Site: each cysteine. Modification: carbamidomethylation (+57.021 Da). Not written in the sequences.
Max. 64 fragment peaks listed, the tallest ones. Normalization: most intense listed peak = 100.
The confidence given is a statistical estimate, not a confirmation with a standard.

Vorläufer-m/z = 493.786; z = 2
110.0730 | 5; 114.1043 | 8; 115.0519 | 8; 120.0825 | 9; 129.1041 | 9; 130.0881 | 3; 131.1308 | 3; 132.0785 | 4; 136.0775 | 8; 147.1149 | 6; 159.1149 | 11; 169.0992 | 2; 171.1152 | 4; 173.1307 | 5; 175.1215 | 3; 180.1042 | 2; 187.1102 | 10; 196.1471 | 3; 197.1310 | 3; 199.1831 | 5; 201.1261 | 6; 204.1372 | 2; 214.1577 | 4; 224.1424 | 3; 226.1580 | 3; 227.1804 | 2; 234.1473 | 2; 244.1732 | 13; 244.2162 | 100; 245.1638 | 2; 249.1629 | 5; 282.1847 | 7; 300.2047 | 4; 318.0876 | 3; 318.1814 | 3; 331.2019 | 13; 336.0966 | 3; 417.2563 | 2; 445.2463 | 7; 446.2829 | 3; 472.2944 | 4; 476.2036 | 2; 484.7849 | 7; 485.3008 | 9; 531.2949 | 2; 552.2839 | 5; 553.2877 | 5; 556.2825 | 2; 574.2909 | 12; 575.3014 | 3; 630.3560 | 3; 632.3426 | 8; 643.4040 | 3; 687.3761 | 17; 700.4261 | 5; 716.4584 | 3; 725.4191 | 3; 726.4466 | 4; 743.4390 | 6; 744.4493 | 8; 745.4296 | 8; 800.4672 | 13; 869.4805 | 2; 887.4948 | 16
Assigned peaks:
* 147.1149 = y1+
* 234.1473 = y2+
* 331.2019 = y3+
* 445.2463 = y4+
* 574.2909 = y5+
* 687.3761 = y6+
* 800.4672 = y7+
* 887.4948 = y8+
* 187.1102 = b2+
* 129.1041 = y1-H2O+
* 130.0881 = y1-NH3+
* 556.2825 = y5-H2O+
* 869.4805 = y8-H2O+
* 169.0992 = b2-H2O+
* 282.1847 = b3-H2O+
* 159.1149 = a2+
* 484.7849 = precursor-H2O++
Leading candidate: VSLLENPSK - 99%
Elemental formula: C43H75N11O15 | Monoisotopic mass: 985.5444 Da | Share of listed intensity explained: 31% | Bond coverage: 8 of 8 | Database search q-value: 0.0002 | Source protein: N-acetyltransferase domain-containing protein (CKN69_01220, A0A7Z8G5A2) | Location: 328-336 | Organism: Carnobacterium divergens | Precursor neutral mass: 985.557 Da | Stretches of unproven order: none

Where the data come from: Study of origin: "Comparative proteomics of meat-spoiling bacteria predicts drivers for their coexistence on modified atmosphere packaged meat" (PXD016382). Sample conditions: material: bacterial cells; medium: meat simulation medium; time: exponential growth phase. The proteins underwent trypsin digestion. MS2 spectra: HCD, acquired on Q Exactive HF-X.